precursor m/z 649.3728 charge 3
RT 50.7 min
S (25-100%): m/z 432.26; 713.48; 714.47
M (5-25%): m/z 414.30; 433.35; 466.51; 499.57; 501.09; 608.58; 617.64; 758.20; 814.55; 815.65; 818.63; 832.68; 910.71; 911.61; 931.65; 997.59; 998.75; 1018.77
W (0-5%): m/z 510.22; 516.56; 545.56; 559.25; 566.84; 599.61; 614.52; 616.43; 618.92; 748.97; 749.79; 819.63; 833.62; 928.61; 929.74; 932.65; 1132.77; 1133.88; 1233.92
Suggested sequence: VSPRPAPLLSNTPALPSTK [99%]
PTMs: none | Formula: C87H148N24O26 | Precursor mass error: -1.6 ppm | Bonds covered: 7 of 18 | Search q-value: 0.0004 | Precursor neutral mass: 1945.097 Da | Order taken from the database: V1-L8, A14-L15, P16-K19
Fragment ions: 432.26 = y4, 616.43 = y6, 713.48 = y7, 814.55 = y8, 928.61 = y9, 818.63 = b8, 931.65 = b9, 466.51 = b9^2+, 1018.77 = b10, 1132.77 = b11, 566.84 = b11^2+, 1233.92 = b12, 617.64 = b12^2+, 758.20 = b15^2+, 414.30 = y4-H2O, 997.59 = y10-H2O, 748.97 = b15-H2O^2+, 608.58 = b12-H2O^2+ or b6, 433.35 = y4 iso1, 714.47 = y7 iso1, 815.65 = y8 iso1, 819.63 = b8 iso1, 932.65 = b9 iso1, 998.75 = y10-H2O iso1, 1133.88 = b11 iso1

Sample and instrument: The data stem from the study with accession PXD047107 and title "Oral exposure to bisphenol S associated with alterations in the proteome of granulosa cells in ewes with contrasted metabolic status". Sample source (organism): Ovis aries. Conditions of this sample: strain: Ile-de-France; material: granulosa cells from preovulatory follicles; fraction: gel band 3. Proteins were digested with trypsin. The measurements were made on LTQ Orbitrap Velos. Fragment m/z values are accurate only to about 0.5.